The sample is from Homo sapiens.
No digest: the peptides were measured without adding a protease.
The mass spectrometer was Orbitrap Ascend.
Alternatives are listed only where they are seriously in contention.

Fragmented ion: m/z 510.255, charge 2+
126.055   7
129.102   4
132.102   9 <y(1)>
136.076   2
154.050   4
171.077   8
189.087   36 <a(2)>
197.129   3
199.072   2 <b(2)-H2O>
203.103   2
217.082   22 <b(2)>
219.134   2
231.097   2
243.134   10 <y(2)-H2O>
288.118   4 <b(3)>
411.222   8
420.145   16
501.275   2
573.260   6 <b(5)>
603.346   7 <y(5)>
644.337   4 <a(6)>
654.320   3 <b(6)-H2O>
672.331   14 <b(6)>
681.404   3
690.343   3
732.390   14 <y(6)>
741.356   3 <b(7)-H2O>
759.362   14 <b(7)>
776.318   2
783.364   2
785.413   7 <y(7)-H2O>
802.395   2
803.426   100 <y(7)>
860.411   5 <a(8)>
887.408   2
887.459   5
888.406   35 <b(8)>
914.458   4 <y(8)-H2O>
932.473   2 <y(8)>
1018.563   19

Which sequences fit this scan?
SEAERVSEL - secure, 99%